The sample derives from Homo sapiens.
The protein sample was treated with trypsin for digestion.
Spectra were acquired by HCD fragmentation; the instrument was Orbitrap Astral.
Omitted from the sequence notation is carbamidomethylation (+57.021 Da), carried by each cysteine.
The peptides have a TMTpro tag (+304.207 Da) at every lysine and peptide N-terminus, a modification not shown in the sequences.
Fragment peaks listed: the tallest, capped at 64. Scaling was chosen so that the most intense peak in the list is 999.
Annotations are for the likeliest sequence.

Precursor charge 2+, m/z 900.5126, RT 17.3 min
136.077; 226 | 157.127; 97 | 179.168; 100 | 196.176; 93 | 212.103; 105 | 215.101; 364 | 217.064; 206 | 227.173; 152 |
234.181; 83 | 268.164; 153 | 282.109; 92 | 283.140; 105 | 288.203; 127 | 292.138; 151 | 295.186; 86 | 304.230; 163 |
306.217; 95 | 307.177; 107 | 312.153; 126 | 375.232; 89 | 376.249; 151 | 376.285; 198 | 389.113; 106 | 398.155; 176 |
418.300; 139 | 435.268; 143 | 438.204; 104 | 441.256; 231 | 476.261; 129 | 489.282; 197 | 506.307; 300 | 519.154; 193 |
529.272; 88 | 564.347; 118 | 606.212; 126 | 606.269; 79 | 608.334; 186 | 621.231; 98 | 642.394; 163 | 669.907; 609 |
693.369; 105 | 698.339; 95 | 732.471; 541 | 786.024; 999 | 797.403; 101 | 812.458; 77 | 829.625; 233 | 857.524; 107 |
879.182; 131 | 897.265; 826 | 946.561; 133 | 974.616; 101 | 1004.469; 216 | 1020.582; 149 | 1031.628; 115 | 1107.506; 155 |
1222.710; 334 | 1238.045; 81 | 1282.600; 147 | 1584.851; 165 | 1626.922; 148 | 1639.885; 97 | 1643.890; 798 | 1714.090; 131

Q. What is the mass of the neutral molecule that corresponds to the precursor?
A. That works out to 1799.011 Da: (m/z − 1.00728) × 2.

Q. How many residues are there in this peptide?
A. It contains 13 residues.

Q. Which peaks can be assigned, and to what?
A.
- y2, 288.20
- y3, 435.27
- y4, 506.31
- y6, 732.47
- y8, 946.56
- y10, 1222.71
- b1, 376.25
- y4-17, 489.28
- Imm-Y, 136.08

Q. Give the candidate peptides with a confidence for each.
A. ASDYLVDLIAFLR
Conf.: 99%